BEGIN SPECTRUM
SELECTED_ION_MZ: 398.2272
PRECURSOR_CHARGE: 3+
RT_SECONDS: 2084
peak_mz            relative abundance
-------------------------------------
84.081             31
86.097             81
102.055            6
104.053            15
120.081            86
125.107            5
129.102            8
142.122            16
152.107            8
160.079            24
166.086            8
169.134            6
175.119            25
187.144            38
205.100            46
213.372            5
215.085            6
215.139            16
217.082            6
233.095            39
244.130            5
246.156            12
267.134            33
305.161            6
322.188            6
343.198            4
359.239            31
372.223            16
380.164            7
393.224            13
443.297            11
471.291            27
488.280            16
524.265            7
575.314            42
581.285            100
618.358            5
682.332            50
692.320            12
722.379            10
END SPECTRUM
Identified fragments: K-NH3 immonium at 84.081, L/I immonium at 86.097, E immonium at 102.055, F immonium at 120.081, y1 at 175.119, internal-SGV at 244.130, y2 at 246.156, internal-SGVV at 343.198, y3 at 359.239, b4 at 372.223, a5 at 443.297, b5 at 471.291, y4 at 488.280, y5 at 575.314, b6 at 618.358, y6 at 722.379
Proposed peptide: KSGVVFSELAR - near certain, 99%
Formula: C53H89N15O16; Calculated mass: 1191.6612 Da; Precursor error: -1.2 ppm; Bonds covered: 7 of 10; Residues whose order the peaks leave open: K1-V4

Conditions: The sample analysed here came from Maribacter sp. MAR_2009_72. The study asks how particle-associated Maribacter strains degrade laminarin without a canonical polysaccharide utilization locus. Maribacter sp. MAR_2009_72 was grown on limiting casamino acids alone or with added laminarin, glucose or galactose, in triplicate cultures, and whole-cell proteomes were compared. The digestion used trypsin. Instrument = Q Exactive HF; fragmentation = HCD.